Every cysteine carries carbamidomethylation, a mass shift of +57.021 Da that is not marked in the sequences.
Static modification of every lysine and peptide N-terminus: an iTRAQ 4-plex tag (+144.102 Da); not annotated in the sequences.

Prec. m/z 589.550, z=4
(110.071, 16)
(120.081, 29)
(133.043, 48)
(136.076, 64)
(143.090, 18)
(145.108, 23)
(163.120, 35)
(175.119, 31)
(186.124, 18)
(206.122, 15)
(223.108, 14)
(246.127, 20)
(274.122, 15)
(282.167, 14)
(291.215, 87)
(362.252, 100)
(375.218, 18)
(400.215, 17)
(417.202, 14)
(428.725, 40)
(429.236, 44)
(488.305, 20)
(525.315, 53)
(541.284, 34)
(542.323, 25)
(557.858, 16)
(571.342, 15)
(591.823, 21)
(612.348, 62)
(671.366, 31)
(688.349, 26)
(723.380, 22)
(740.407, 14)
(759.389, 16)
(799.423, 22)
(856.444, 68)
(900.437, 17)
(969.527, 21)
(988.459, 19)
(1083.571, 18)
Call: HFIEQGINVCLCQSYAK (99%)
PTMs: only the fixed ones | Calculated monoisotopic mass: 2354.1755 Da | Matched intensity: 76% | Measured neutral mass: 2354.171 Da
Fragment ions: 362.252: y2; 291.215: y1; 856.444: b6; 136.076: immonium Y; 612.348: y4; 525.315: y3; 133.043: immonium C(cam); 429.236: b2; 428.725: b6++; 671.366: b4; 120.081: immonium F; 542.323: b3; 145.108: intact tag; 723.380: y5-NH3; 799.423: b5; 969.527: b7; 591.823: b9++; 246.127: CL-CO internal; 988.459: b15-H2O++; 1083.571: b8; 900.437: y6; 400.215: b5++; 110.071: immonium H; 274.122: CL internal; 282.167: b1; 740.407: y5

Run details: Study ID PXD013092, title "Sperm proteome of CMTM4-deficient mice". The origin of the sample is Mus musculus. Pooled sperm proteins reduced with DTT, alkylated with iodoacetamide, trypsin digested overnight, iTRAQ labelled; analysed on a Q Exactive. The sample: material: sperm; itraq mix: Cmtm4 knockout and wild type. The protein sample was treated with trypsin for digestion. Data acquired on Q Exactive.